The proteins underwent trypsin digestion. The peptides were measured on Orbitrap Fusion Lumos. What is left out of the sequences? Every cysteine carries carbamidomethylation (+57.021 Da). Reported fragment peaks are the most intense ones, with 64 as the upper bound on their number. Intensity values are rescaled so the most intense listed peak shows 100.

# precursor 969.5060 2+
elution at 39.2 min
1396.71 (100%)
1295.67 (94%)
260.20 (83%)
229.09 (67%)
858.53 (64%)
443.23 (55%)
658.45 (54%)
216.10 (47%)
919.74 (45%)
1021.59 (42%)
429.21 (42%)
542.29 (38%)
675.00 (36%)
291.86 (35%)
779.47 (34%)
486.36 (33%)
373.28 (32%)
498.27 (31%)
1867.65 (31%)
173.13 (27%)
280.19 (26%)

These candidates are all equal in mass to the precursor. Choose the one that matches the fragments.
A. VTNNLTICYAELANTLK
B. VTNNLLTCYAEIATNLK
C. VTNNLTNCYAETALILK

Final answer: C, VTNNLTNCYAETALILK. Matched b and y ion counts: 5 for A, 4 for B and 10 for C.

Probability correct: 99%
Assignments:
ion	m/z
y2	260.20
y3	373.28
y4	486.36
y6	658.45
y8	858.53
y9	1021.59
y11	1295.67
y12	1396.71
b4	429.21
b5	542.29
a2	173.13
TN internal	216.10
NN internal	229.09
TNNL internal	443.23